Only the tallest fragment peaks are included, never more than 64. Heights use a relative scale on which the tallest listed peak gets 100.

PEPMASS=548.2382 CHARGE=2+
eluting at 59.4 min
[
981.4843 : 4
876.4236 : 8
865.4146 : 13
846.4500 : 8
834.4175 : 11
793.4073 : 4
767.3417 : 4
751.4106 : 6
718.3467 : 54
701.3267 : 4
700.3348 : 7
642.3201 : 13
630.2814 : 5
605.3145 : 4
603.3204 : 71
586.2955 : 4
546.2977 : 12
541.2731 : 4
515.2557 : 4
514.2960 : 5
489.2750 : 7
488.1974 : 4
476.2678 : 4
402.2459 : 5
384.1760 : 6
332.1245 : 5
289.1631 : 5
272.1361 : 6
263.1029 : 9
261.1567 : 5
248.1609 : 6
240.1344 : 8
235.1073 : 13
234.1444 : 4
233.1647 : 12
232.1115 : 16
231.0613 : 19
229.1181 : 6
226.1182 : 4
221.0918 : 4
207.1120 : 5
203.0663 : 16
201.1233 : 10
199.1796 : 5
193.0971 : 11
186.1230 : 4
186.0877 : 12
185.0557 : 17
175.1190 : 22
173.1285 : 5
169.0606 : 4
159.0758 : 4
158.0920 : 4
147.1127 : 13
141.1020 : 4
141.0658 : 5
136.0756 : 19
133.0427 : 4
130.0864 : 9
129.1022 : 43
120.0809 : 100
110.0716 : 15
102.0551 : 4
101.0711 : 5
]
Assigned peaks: 175.12 [y1 +R], 289.16 [y2 +N], 402.25 [y3 +L], 489.28 [y4 +S], 546.30 [y5 +G], 603.32 [y6 +G], 718.35 [y7 +D], 865.41 [y8 +F], 231.06 [b2 +DD], 158.09 [y1-NH3], 272.14 [y2-NH3], 586.30 [y6-NH3], 700.33 [y7-H2O], 701.33 [y7-NH3], 203.07 [a2], 173.13 [int(SL-CO)], 201.12 [int(SL)], 235.11 [int(DF-CO)], 263.10 [int(DF)], 120.08 [imm(F)]
Likeliest peptide: DDFDGGSLNR
Confidence: almost certain
Chemical formula: C44H66N14O19; Monoisotopic mass: 1094.4629 Da; Source protein: GH16 domain-containing protein (DPMN_101524, A0A9D4LL99); Protein positions: 124-133; Precursor neutral mass: 1094.462 Da; Stretches of unproven order: none

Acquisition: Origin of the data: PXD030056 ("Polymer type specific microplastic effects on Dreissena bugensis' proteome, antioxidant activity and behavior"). Organism: Dreissena rostriformis bugensis. The sample: material: digestive gland. Proteolysis was carried out with trypsin. The instrument was Q Exactive HF-X.